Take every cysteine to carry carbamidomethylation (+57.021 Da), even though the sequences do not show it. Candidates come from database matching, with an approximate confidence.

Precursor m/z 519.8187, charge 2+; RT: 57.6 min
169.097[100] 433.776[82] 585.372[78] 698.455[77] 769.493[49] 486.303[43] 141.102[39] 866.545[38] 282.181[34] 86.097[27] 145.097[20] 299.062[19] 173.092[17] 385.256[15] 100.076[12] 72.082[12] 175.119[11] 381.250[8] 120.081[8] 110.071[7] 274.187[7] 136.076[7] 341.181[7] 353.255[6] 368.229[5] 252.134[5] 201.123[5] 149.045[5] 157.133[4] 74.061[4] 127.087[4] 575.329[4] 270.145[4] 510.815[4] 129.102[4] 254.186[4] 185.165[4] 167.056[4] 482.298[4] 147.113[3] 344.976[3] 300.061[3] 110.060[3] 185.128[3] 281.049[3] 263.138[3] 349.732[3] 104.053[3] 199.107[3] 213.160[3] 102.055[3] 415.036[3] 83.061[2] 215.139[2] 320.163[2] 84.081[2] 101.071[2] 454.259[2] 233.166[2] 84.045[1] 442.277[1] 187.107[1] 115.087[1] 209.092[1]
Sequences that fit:
1. ATPAIVTPLR: secure
PTMs: none
Formula: C47H83N13O13
Monoisotopic mass: 1037.6233 Da
Precursor mass error: -0.5 ppm
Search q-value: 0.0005
Protein match: Nitrate reductase (EHO51_13490, A0A3G8M6P4)
Residues: 714-723
Order not fixed by the main ion series: A1-T2, P8-L9
What each peak is: 169.097 is int PA, 433.776 is y8^2, 585.372 is y5, 698.455 is y6, 769.493 is y7, 486.303 is y4, 141.102 is int PA-28, 866.545 is y8, 282.181 is int PAI, 86.097 is immonium L/I, 145.097 is a2, 173.092 is b2, 385.256 is y3, 72.082 is immonium V, 175.119 is y1, 381.250 is int PAIV, 341.181 is b4, 368.229 is y3-17, 252.134 is b3-18, 201.123 is int VT, 157.133 is int AI-28, 74.061 is immonium T, 270.145 is b3, 510.815 is precursor-18^2, 185.165 is int IV-28, 482.298 is int PAIVT, 185.128 is int AI, 349.732 is y6^2, 199.107 is int TP, 213.160 is int IV

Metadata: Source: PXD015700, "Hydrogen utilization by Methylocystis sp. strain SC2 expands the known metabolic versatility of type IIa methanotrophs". The sample is from Methylocystis hydrogenophila. The sample: strain: SC2; material: cells. Cleavage enzyme: trypsin. Instrument for these spectra: Q Exactive.